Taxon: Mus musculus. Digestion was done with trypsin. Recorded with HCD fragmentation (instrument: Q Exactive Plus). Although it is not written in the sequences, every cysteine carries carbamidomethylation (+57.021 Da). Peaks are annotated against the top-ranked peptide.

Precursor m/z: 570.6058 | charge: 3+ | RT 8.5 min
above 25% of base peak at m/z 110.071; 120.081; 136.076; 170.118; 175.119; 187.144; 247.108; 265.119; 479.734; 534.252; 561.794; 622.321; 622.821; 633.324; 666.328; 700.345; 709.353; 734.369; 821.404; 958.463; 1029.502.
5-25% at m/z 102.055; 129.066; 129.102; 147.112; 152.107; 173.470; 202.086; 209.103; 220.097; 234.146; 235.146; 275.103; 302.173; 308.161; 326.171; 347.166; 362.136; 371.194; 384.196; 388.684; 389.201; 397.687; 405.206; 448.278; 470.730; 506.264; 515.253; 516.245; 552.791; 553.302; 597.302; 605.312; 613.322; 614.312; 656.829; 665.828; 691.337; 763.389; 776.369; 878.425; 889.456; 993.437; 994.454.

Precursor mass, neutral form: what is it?
Taking the proton mass 1.00728 off the m/z and then multiplying by 3 gives 1708.796 Da.

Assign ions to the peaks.
175.12 is y1, 405.21 is y3, 534.25 is y4, 633.32 is y5, 734.37 is y6, 821.40 is y7, 958.46 is y8, 479.73 is y8++, 1029.50 is y9, 515.25 is y9++, 622.32 is y10++, 665.83 is y11++, 709.35 is y12++, 516.25 is y4-H2O, 308.16 is y5-H2O++, 470.73 is y8-H2O++, 613.32 is y10-H2O++, 656.83 is y11-H2O++, 700.35 is y12-H2O++, 275.10 is b2-H2O, 362.14 is b3-H2O, 102.06 is a1, 265.12 is a2, 209.10 is int(AH), 302.17 is int(SK(hib)), 371.19 is int(SSK(hib)-H2O), 389.20 is int(SSK(hib)), 110.07 is immonium H, 136.08 is immonium Y, 622.82 is y10++ isotope, 666.33 is y11++ isotope

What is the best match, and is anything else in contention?
1. EYSSK(hib)AHSTVETER	90%

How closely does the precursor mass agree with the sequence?
Error in ppm: +3.0 (calculated m/z 570.6041).

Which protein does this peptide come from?
DmX-like protein 2 (Dmxl2, Q8BPN8), residues 2091 to 2104.